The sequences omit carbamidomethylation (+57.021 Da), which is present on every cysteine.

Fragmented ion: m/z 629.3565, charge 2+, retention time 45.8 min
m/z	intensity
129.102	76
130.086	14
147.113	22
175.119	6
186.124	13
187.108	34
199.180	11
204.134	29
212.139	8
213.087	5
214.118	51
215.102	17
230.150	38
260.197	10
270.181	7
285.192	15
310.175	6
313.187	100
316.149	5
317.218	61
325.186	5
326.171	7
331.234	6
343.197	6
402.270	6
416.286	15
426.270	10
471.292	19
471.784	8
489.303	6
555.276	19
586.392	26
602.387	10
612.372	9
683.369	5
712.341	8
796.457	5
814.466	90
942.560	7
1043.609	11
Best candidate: DVTKPDLSAALK
ID confidence: confident, 99%
PTMs: none; Formula: C55H96N14O19; Calculated monoisotopic mass: 1256.6976 Da; Precursor mass error: +0.7 ppm; Order not shown by the fragments: D1-V2, P5-D6
Interpreted peaks:
129.102	76	y1-18
130.086	14	y1-17
147.113	22	y1
175.119	6	?
186.124	13	?
187.108	34	a2
199.180	11	?
204.134	29	?
212.139	8	?
213.087	5	?
214.118	51	?
215.102	17	b2
230.150	38	?
260.197	10	y2
270.181	7	?
285.192	15	?
310.175	6	?
313.187	100	?
316.149	5	b3
317.218	61	?
325.186	5	?
326.171	7	int. PDL
331.234	6	y3
343.197	6	int. LSAA
402.270	6	y4
416.286	15	?
426.270	10	int. VTKP
471.292	19	y5-18
471.784	8	y9(2+)
489.303	6	y5
555.276	19	int. PDLSAA
586.392	26	?
602.387	10	y6
612.372	9	?
683.369	5	?
712.341	8	?
796.457	5	y8-18
814.466	90	y8
942.560	7	y9
1043.609	11	y10

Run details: Sample origin: Homo sapiens. Sample details: clinical group: histologically normal; time: adult; material: spinal cord; extract: basic reversed-phase peptide fractionation; method: basic reversed-phase fractionation, LTQ Orbitrap Elite; fraction: 07. Fragmentation: HCD.